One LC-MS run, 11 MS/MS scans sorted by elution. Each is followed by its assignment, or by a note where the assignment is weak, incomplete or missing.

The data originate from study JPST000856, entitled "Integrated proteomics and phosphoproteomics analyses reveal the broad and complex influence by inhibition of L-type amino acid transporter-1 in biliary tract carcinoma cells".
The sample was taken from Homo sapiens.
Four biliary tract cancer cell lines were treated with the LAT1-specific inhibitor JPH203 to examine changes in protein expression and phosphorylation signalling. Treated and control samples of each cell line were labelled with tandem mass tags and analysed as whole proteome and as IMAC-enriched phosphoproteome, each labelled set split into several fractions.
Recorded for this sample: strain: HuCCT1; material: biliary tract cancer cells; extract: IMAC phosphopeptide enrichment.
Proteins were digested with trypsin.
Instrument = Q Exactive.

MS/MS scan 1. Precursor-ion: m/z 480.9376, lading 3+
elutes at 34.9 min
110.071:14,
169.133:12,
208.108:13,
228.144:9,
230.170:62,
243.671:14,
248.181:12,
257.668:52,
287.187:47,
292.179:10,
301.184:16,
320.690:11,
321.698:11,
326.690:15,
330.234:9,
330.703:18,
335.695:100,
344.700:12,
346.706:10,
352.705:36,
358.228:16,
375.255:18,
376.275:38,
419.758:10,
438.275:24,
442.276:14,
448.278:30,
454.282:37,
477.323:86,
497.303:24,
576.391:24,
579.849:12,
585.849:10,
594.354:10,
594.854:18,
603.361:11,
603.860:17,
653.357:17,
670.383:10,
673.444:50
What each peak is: y1 +K(+229.16) = 376.275 | y2 +T = 477.323 | y3 +V = 576.391 | y4 +P = 673.444 | b1 +(+229.16)-Q = 358.228 | b2^2 +R = 257.668 | b3^2 +S = 301.184 | b2-17 = 497.303 | b3-18^2 = 292.179 | b4-98 = 670.383 | b4-98^2 = 335.695 | a1 = 330.234 | parent-98^3 = 448.278 | cleaved tag = 230.170
Plausible peptides:
- (+229.16)-QRSS(+79.97)PVTK(+229.16) (prob. 85%)
- (+229.16)-QRS(+79.97)SPVTK(+229.16) (prob. 15%)

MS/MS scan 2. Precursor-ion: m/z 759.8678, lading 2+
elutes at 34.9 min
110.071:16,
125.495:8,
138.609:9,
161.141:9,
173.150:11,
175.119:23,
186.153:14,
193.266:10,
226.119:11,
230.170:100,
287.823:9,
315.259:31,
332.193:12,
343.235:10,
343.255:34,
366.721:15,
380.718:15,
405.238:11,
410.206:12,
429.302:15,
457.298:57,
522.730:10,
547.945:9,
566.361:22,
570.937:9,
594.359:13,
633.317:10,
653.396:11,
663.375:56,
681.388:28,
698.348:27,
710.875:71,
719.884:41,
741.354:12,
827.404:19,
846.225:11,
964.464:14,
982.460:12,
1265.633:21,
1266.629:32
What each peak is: y1 +R = 175.119 | b1 +(+229.16)-L = 343.255 | b2 +N = 457.298 | b3 +H = 594.359 | y7-17 = 741.354 | y8-98 = 827.404 | y9-98 = 964.464 | b4-98 = 663.375 | b5-98^2 = 380.718 | a1 = 315.259 | a2 = 429.302 | a3 = 566.361 | parent-98^2 = 710.875 | internal PQ = 226.119 | internal PPQS = 410.206 | immonium H = 110.071 | cleaved tag = 230.170
Plausible peptides:
- (+229.16)-LNHS(+79.97)PPQSSSR (prob. 65%)
- (+229.16)-LNHSPPQSSS(+79.97)R (prob. 15%)
- (+229.16)-LNHSPPQS(+79.97)SSR (prob. 10%)
- (+229.16)-LNHSPPQSS(+79.97)SR (prob. 10%)

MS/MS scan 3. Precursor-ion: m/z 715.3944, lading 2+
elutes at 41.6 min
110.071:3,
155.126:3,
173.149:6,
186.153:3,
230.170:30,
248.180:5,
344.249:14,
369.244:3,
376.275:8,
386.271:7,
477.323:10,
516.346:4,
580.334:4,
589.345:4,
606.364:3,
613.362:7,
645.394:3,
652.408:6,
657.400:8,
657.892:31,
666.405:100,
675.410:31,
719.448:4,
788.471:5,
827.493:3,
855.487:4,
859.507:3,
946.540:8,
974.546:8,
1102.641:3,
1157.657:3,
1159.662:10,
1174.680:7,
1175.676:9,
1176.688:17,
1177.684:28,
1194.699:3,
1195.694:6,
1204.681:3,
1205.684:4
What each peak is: y1 +K(+229.16) = 376.275 | y2 +T = 477.323 | y3 +E = 606.364 | y4 +L = 719.448 | b1 +(+229.16)-R = 386.271 | y3-17 = 589.345 | y5-98 = 788.471 | y6-98 = 859.507 | y7-98 = 946.540 | b4-98 = 613.362 | b6-98 = 855.487 | a3 = 516.346 | parent-98^2 = 666.405 | cleaved tag = 230.170
Plausible peptides:
- (+229.16)-RSAS(+79.97)LETK(+229.16) (prob. 98%)

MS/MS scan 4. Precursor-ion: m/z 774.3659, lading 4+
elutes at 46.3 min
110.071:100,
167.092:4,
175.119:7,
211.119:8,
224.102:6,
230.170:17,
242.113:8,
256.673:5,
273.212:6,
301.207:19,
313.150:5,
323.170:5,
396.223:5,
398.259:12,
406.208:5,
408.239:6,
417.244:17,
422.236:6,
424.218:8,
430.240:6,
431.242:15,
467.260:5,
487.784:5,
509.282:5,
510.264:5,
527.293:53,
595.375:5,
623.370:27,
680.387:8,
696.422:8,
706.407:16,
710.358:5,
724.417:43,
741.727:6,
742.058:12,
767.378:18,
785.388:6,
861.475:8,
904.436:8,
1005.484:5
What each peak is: y1 +R = 175.119 | y4 +PGT = 430.240 | y5 +P = 527.293 | b1 +(+229.16)-A = 301.207 | b2 +P = 398.259 | b4 +PQ = 623.370 | b5 +T = 724.417 | b6 +H = 861.475 | b6^2 = 431.242 | b7^2 +L = 487.784 | y5-18 = 509.282 | y5-17 = 510.264 | y8-98 = 710.358 | y9-98 = 767.378 | y10-98 = 904.436 | y11-98 = 1005.484 | b5-18 = 706.407 | b6-18^2 = 422.236 | a1 = 273.212 | a4 = 595.375 | a5 = 696.422 | internal PSG-18 = 224.102 | internal PSG = 242.113 | internal PSGA = 313.150 | internal PPQ = 323.170 | internal PPQT = 424.218 | immonium H = 110.071 | cleaved tag = 230.170
Plausible peptides:
- (+229.16)-APPQTHLPSGASSGTGSASATHGGGS(+79.97)PPGTR (prob. 90%)

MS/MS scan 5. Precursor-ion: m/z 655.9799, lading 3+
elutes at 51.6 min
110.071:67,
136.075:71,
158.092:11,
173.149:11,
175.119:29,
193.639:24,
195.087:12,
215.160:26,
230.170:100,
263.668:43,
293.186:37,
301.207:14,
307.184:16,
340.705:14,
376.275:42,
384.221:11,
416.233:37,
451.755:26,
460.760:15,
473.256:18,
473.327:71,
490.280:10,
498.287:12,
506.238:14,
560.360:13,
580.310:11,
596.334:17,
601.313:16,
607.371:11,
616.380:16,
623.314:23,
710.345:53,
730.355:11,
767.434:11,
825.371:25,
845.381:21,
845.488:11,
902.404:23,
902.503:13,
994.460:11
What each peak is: y1 +R = 175.119 | y5 = 623.314 | y6 +S = 710.345 | y7 +D = 825.371 | b1^2 +(+229.16)-R = 193.639 | y1-17 = 158.092 | b3-98^2 = 263.668 | b4-98^2 = 307.184 | b6-98 = 767.434 | b6-98^2 = 384.221 | immonium Y = 136.075 | cleaved tag = 230.170
Plausible peptides:
- (+229.16)-RAS(+79.97)SPGYIDSPTYSR (prob. 85%)
- (+229.16)-RASS(+79.97)PGYIDSPTYSR (prob. 15%)

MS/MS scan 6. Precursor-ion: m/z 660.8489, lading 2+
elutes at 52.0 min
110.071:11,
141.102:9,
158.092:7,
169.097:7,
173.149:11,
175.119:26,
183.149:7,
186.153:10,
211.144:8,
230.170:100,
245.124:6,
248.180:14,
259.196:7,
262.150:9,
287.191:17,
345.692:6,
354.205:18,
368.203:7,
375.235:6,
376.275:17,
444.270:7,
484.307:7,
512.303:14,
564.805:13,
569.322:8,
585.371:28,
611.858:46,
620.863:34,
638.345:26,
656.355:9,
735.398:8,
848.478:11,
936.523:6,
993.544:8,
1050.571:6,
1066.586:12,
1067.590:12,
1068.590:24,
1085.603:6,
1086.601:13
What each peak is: y1 +R = 175.119 | y2 +S = 262.150 | y3 +L = 375.235 | y5 +PL = 585.371 | b1 +(+229.16)-G = 287.191 | b3 +PQ = 512.303 | b4 +G = 569.322 | y1-17 = 158.092 | y2-17 = 245.124 | y9-98 = 936.523 | b5-98 = 638.345 | b6-98 = 735.398 | b7-98 = 848.478 | a1 = 259.196 | a3 = 484.307 | parent-98^2 = 611.858 | cleaved tag = 230.170
Plausible peptides:
- (+229.16)-GPQGS(+79.97)PLLSR (prob. 99%)

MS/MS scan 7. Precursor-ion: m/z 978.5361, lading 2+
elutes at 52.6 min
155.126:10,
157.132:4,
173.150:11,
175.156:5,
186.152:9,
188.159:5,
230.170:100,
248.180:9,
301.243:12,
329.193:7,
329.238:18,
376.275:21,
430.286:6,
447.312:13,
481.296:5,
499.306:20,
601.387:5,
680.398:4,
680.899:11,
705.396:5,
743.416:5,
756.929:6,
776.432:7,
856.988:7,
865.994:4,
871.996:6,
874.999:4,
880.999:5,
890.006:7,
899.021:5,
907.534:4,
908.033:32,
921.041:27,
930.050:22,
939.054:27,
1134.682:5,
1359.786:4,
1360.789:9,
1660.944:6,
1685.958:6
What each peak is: y1 +K(+229.16) = 376.275 | y2 +A = 447.312 | y4 +EE = 705.396 | y5 +A = 776.432 | y8 +PEK(+229.16) = 1359.786 | y8^2 = 680.398 | b1 +(+229.16)-V = 329.238 | b2 +T = 430.286 | b3-98 = 499.306 | a1 = 301.243 | cleaved tag = 230.170
Plausible peptides:
- (+229.16)-VTS(+79.97)PEK(+229.16)AEEAK(+229.16) (prob. 99%)

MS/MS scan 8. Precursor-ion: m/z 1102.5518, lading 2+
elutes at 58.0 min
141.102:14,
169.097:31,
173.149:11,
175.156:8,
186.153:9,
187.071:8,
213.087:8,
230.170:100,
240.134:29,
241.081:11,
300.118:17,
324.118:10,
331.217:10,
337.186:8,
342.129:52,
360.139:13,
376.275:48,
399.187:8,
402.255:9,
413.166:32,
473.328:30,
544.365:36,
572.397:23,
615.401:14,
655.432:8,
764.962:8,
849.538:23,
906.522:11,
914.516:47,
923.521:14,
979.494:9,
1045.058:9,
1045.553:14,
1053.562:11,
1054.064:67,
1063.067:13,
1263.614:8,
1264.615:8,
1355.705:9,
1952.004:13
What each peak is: y1 +K(+229.16) = 376.275 | y3 +PA = 544.365 | y4 +A = 615.401 | b1 +(+229.16)-T = 331.217 | b2 +A = 402.255 | b10-98 = 1263.614 | parent-98^2 = 1053.562 | cleaved tag = 230.170 | b10-98 M+1 = 1264.615
Plausible peptides:
- (+229.16)-TAS(+79.97)FSESRADEVAPAK(+229.16) (prob. 50%)
- (+229.16)-TASFS(+79.97)ESRADEVAPAK(+229.16) (prob. 25%)
- (+229.16)-TASFSES(+79.97)RADEVAPAK(+229.16) (prob. 15%)

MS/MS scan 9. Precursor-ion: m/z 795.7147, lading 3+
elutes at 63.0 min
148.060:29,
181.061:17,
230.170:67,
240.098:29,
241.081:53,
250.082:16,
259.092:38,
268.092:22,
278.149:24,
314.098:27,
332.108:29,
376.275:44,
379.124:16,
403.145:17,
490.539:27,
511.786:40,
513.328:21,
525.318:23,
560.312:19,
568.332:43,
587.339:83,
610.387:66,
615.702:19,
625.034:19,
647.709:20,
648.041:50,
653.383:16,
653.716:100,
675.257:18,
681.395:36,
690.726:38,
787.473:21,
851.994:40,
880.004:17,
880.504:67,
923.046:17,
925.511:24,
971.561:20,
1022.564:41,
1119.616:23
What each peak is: y1 +K(+229.16) = 376.275 | y2 +H = 513.328 | y3 +P = 610.387 | y6 +PSM = 925.511 | y7 +P = 1022.564 | y7^2 = 511.786 | y8 +P = 1119.616 | y8^2 = 560.312 | b3 +(+42.01)-SSD = 332.108 | b4 +A = 403.145 | b7 +SQG = 675.257 | b3-18 = 314.098 | cleaved tag = 230.170
Plausible peptides:
- (+42.01)-SSDASQGVITT(+79.97)PPPPSMPHK(+229.16) (prob. 65%)
- (+42.01)-SSDASQGVIT(+79.97)TPPPPSMPHK(+229.16) (prob. 20%)

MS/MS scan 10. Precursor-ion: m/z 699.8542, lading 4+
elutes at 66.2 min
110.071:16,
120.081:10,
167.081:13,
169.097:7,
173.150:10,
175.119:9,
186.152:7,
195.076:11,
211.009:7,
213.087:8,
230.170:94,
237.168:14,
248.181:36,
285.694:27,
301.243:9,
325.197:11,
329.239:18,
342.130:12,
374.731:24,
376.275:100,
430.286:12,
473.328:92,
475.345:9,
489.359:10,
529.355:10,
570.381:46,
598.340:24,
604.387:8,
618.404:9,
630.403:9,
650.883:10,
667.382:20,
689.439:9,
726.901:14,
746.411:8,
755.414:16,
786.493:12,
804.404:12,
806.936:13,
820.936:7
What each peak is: y1 +K(+229.16) = 376.275 | y2 +P = 473.328 | y2^2 = 237.168 | y3 +P = 570.381 | y3^2 = 285.694 | b1 +(+229.16)-V = 329.239 | b2 +T = 430.286 | b3 +V = 529.355 | b4 +T = 630.403 | b14^2 = 804.404 | b13-98^2 = 726.901 | b14-98^2 = 755.414 | b15-98^2 = 820.936 | a1 = 301.243 | cleaved tag = 230.170
Plausible peptides:
- (+229.16)-VTVTSS(+79.97)PIRGAGDGMETEEPPK(+229.16) (prob. 70%)
- (+229.16)-VTVTS(+79.97)SPIRGAGDGMETEEPPK(+229.16) (prob. 20%)

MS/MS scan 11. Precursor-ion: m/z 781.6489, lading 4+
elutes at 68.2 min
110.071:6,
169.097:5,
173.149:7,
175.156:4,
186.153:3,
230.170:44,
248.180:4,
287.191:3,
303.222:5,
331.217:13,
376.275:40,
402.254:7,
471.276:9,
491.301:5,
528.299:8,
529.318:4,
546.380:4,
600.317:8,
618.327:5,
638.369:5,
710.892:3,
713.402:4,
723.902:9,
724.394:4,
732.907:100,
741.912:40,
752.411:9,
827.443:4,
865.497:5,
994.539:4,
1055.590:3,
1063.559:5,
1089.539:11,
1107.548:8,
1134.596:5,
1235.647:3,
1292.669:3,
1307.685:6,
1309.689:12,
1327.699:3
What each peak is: y1 +K(+229.16) = 376.275 | y3 +GI = 546.380 | y8 = 1055.590 | y8^2 = 528.299 | b1 +(+229.16)-T = 331.217 | b3 +PT = 529.318 | b5 +PS = 713.402 | y13-17^2 = 752.411 | a1 = 303.222 | cleaved tag = 230.170
Plausible peptides:
- (+229.16)-TPTPST(+79.97)PGDTQPNTPAPVPPAEDGIK(+229.16) (prob. 50%)
- (+229.16)-TPTPSTPGDTQPNT(+79.97)PAPVPPAEDGIK(+229.16) (prob. 5%)